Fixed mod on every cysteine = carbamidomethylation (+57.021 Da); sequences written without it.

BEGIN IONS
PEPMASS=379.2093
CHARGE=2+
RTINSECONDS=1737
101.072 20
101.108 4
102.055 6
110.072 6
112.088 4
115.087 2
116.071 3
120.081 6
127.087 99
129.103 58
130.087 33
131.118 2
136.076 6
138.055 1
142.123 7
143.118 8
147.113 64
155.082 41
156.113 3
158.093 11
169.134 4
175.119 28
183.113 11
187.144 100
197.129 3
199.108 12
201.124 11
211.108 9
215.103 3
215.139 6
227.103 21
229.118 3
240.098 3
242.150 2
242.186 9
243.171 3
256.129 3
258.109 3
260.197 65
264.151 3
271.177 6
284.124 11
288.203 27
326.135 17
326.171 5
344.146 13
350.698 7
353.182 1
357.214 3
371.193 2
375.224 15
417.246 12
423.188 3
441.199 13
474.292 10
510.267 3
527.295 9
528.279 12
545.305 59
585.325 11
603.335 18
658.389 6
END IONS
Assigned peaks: {"127.087": "a2", "260.197": "y2", "147.113": "y1", "129.103": "y1-H2O", "155.082": "b2", "130.087": "y1-NH3", "227.103": "PE internal", "603.335": "y5", "326.135": "EVD-H2O internal", "375.224": "y3", "441.199": "PEVD internal", "344.146": "EVD internal", "199.108": "PE-CO internal", "284.124": "b3", "585.325": "y5-H2O", "201.124": "EV-CO internal", "474.292": "y4", "211.108": "EV-H2O internal", "242.186": "y2-H2O", "350.698": "y6++", "102.055": "immonium E", "326.171": "PEV internal", "101.108": "immonium K", "229.118": "EV internal", "357.214": "y3-H2O", "256.129": "a3", "215.103": "VD internal", "243.171": "y2-NH3"}
Matches:
  GPEVDLK - weak, 50%
  GPEVDIK - weak, 50%
I/L variants: identical fragment masses.

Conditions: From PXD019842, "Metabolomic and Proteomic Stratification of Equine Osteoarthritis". In terms of species, the sample is from Equus caballus. Experimental condition: material: synovial fluid; extract: ProteoMiner depleted. Proteins were proteolysed with trypsin. Instrument for these spectra: Q Exactive.